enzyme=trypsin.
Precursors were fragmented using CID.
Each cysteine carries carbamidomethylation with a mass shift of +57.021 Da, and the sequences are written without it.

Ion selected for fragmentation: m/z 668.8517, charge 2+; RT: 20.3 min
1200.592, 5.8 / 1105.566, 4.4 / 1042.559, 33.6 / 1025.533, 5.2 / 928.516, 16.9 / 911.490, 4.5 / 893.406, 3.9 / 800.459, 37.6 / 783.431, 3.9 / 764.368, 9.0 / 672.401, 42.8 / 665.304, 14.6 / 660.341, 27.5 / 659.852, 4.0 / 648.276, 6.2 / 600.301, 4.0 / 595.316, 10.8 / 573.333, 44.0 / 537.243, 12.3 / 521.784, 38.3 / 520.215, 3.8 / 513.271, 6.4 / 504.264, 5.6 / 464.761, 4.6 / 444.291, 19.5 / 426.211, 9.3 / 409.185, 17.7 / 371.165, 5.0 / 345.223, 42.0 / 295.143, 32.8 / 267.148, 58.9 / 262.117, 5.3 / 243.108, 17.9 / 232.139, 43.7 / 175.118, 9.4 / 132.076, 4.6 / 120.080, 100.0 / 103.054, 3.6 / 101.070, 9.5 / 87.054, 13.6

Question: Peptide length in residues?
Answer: Peptide length = 11 residues.

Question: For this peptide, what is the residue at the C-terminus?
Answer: R = arginine.

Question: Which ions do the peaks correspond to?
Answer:
175.118,y1 +R
232.139,y2 +G
345.223,y3 +L
444.291,y4 +V
573.333,y5 +E
672.401,y6 +V
800.459,y7 +Q
928.516,y8 +Q
464.761,y8^2+
1042.559,y9 +N
521.784,y9^2+
595.316,y10^2+ +F
295.143,b2 +FF
409.185,b3 +N
537.243,b4 +Q
665.304,b5 +Q
764.368,b6 +V
893.406,b7 +E
1105.566,b9 +VL
783.431,y7-NH3
911.490,y8-NH3
1025.533,y9-NH3
513.271,y9-NH3^2+
520.215,b4-NH3
648.276,b5-NH3
267.148,a2
659.852,precursor-H2O^2+
660.341,precursor-NH3^2+
243.108,int. NQ
262.117,int. FN
371.165,int. NQQ
87.054,imm N
101.070,imm Q
120.080,imm F

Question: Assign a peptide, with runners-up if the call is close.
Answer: FFNQQVEVLGR - very strong

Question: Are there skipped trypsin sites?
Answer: Zero missed sites.

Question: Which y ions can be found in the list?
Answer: y1, y2, y3, y4, y5, y6, y7, y8, y9 and y10.

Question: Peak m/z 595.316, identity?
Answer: Ion: y10^2+. m/z: 595.316. Corresponds to the last 10 residues (FNQQVEVLGR), charge 2+.